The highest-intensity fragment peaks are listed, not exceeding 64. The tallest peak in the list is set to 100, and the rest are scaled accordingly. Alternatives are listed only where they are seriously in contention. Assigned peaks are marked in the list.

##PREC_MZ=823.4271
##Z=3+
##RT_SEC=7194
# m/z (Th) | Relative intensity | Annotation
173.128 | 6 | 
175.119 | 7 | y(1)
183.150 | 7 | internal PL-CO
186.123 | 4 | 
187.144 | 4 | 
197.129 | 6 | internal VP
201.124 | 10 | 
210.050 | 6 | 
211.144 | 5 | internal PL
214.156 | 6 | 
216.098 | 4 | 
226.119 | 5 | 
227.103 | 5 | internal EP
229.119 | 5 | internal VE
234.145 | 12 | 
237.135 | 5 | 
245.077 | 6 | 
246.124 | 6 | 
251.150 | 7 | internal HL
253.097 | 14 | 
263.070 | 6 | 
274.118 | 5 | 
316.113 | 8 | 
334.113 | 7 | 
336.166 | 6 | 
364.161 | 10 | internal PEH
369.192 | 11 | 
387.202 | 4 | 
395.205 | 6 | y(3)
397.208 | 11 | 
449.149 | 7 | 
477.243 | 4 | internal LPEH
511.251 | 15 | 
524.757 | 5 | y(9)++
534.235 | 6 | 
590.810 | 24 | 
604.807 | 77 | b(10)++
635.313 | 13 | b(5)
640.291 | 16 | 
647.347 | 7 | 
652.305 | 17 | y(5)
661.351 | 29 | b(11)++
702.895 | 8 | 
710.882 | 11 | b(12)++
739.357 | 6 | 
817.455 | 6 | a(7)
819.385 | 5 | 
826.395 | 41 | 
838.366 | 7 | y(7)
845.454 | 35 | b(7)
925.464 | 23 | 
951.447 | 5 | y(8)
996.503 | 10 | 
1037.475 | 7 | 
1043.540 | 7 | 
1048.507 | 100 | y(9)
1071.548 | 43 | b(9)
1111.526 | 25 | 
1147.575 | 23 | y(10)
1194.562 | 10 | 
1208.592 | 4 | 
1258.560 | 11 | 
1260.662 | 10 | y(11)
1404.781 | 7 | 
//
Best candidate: RYSVEPLPEHLVPIADQEYGR
Match probability: 0.99
Other contenders: none found
Modified residues: none
Calculated monoisotopic mass: 2467.2496 Da
Share of listed intensity explained: 53%
Protein: Uncharacterized protein R144.12 (R144.12, Q629J5)
Location: 55-75
Measured neutral mass: 2467.259 Da
Likely co-fragmented peptide: LSWM(+15.99)DAVSVENYSK, 2+, precursor 822.88. Ions: b(2) 201.124, y(2) 234.145, b(3) 387.202, y(3) 397.208, y(4) 511.251, b(4) 534.235, y(5) 640.291, y(7) 826.395, y(8) 925.464, y(9) 996.503, y(10) 1111.526, y(11) 1258.560

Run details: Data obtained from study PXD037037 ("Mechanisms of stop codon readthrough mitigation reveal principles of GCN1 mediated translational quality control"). The study's record names Caenorhabditis elegans and Homo sapiens. The digesting enzyme was trypsin. Tandem mass spectra were obtained on Q Exactive HF by means of HCD fragmentation.